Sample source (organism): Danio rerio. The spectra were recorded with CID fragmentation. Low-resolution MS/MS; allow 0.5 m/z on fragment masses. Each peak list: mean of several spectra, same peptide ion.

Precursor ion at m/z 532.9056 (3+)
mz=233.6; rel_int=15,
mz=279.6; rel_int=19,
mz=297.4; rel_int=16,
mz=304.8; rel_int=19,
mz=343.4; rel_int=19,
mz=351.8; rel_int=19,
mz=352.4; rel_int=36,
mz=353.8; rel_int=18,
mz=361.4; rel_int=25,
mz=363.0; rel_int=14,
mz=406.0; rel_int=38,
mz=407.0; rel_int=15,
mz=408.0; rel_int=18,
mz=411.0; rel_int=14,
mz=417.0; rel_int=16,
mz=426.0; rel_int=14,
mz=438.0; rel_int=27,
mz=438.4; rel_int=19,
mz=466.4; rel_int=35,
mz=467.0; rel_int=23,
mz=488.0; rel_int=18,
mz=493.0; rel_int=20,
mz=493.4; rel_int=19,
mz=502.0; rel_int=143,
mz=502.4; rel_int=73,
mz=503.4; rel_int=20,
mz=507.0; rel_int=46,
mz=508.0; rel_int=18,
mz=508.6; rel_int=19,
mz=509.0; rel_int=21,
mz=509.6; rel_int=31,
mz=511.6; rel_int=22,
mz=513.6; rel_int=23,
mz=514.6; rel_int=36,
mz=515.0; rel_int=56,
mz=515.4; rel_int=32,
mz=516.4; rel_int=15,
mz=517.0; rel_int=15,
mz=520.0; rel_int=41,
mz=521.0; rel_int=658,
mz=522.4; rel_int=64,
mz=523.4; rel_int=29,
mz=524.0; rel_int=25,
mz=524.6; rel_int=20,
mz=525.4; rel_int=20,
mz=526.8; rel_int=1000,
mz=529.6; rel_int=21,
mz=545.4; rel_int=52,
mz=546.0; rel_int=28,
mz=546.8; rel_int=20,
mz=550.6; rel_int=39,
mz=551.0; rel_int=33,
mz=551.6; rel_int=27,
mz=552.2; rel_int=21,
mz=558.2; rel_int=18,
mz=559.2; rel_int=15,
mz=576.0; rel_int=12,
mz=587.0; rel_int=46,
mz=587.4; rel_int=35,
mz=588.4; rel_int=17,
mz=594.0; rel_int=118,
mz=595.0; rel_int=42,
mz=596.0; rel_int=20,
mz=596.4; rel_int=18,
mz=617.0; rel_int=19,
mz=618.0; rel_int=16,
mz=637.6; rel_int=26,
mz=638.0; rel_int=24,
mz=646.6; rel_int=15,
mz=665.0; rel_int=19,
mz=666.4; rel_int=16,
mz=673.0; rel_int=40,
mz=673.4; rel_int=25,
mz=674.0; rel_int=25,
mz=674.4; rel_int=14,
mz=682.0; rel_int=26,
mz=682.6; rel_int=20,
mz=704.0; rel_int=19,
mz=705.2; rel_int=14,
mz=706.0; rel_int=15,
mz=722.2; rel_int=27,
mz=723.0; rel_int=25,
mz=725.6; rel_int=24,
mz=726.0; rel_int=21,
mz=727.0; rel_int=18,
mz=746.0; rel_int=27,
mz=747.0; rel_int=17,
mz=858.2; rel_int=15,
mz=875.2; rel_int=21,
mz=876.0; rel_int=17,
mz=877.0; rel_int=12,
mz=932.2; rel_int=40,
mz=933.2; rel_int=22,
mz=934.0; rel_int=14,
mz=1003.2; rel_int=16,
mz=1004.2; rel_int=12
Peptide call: NPFEEEEGASTTASK
Confidence: 99%
Mods: none; Calculated mass: 1595.6951 Da; Share of listed intensity explained: 38%; Bonds covered: 6 of 14
Peak assignments: p-H2O(3+) at 526.8, b9(2+) at 502.0, y6 at 594.0, y5 at 507.0, y6+i at 595.0, b8 at 932.2, y4 at 406.0, b6 at 746.0, y8 at 722.2, b8+i at 933.2, b7 at 875.2, y5+i at 508.0, b6+i at 747.0, y4+i at 407.0